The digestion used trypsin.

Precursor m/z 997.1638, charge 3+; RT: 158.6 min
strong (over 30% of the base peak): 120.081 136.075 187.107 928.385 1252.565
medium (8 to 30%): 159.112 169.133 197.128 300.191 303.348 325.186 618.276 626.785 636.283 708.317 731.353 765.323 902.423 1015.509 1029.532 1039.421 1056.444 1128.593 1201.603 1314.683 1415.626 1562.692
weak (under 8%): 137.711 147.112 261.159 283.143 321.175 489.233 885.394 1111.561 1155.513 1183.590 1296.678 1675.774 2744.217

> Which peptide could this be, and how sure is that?
SVLPVYEELNGLLFYPVQYEGEESSK [0.99]

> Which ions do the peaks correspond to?
120.081 is imm(F), 136.075 is imm(Y), 147.112 is y(1), 159.112 is a(2), 169.133 is PV-CO internal, 187.107 is b(2), 197.128 is PV internal, 261.159 is LF internal, 300.191 is b(3), 321.175 is y(3), 325.186 is PVQ internal, 489.233 is PVYE internal, 618.276 is y(6)-H2O, 626.785 is y(11) 2+, 636.283 is y(6), 708.317 is y(12) 2+, 731.353 is PVYEEL internal, 765.323 is y(7), 928.385 is y(8), 1039.421 is y(9)-NH3, 1056.444 is y(9), 1155.513 is y(10), 1183.590 is b(11)-H2O, 1201.603 is b(11), 1252.565 is y(11), 1296.678 is b(12)-H2O, 1314.683 is b(12), 1415.626 is y(12), 1562.692 is y(13), 1675.774 is y(14)